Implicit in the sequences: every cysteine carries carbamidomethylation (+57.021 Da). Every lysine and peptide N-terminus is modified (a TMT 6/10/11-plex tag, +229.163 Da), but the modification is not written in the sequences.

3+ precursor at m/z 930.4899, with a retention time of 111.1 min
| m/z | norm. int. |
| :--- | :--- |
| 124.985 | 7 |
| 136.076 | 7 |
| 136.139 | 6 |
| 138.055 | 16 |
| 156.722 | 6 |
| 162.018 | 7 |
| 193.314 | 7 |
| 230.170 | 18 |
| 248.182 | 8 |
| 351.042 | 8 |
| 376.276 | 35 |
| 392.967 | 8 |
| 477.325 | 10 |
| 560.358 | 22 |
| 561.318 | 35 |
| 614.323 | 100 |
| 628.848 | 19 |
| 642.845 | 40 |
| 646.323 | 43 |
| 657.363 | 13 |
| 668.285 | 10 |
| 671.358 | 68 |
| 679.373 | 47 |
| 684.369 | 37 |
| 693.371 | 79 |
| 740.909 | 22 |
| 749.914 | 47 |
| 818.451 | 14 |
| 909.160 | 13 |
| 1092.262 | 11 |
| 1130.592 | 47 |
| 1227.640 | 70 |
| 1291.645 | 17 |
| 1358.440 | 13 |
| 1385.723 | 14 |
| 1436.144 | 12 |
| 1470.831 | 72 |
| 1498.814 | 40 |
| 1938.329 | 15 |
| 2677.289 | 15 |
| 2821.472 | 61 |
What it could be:
1. GQPREPQVYTLPPSQEEM[Oxidation]TK (90%)
PTMs: oxidation on M18 | Theoretical neutral mass: 2788.4471 Da | Bonds covered: 6 of 19 | Order not shown by the fragments: G1-V8, P12-M18
Annotation: 136.08: immonium Y | 230.17: tag ion | 376.28: y1 | 477.33: y2 | 560.36: y3-CH4SO | 561.32: b8²⁺ | 614.32: y9-CH4SO²⁺ | 642.85: b9²⁺ | 646.32: y9²⁺ | 668.29: internal PPSQEE | 684.37: b10-H2O²⁺ | 693.37: b10²⁺ | 740.91: b11-H2O²⁺ | 749.91: b11²⁺ | 818.45: y5-CH4SO | 909.16: prec-CH4SO³⁺ | 1130.59: y17-H2O²⁺ | 1227.64: y9-CH4SO | 1291.65: y9 | 1385.72: b10 | 1470.83: a11 | 1498.81: b11

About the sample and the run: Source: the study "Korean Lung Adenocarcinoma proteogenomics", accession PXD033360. Sampled organism(s): Homo sapiens. Recorded for this sample: material: lung tissue; clinical group: never-smoker lung adenocarcinoma without EGFR or ALK alteration; extract: tryptic peptides, high-pH reversed-phase fraction, global proteome; fraction: 2. Protease for the digest: trypsin. MS2 spectra: HCD, acquired on Q Exactive.